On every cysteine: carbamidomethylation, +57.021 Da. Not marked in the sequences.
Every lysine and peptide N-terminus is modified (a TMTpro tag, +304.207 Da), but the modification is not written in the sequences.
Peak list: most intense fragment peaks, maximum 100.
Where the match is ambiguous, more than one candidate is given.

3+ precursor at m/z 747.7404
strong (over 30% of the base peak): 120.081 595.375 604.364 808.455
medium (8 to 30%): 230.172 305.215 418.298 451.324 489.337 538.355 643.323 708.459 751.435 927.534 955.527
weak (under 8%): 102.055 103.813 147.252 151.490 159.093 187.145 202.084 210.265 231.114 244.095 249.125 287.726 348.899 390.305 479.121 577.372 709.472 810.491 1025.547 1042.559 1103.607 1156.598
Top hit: IADFGFSNEFTLGSK
Confidence: 99%
Modifications: only the fixed ones
Chemical formula: C91[13C]14H159N19[15N]4O30
Theoretical neutral mass: 2240.1974 Da
Backbone bonds with an ion: 12 of 14
Protein match: MAP/microtubule affinity-regulating kinase 4 (Mark4, Q8CIP4)
Protein's organism: Mus musculus
Observed mass: 2240.199 Da
Residues the ladder does not order: E9-T11
Annotated peaks:
m/z 102.055: immonium E
m/z 120.081: immonium F
m/z 202.084: internal SN
m/z 231.114: internal FT-H2O
m/z 244.095: internal NE
m/z 249.125: internal FT
m/z 305.215: whole tag
m/z 390.305: a1
m/z 418.298: b1
m/z 451.324: y1
m/z 489.337: b2
m/z 538.355: y2
m/z 595.375: y3
m/z 604.364: b3
m/z 708.459: y4
m/z 751.435: b4
m/z 808.455: b5
m/z 927.534: a6
m/z 955.527: b6
m/z 1042.559: b7
m/z 1156.598: b8

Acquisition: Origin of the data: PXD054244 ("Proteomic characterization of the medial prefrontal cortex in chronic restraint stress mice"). The sample was obtained from Mus musculus. Sample details: material: medial prefrontal cortex. Protease for the digest: trypsin. Mass spectrometer: Orbitrap Fusion Lumos.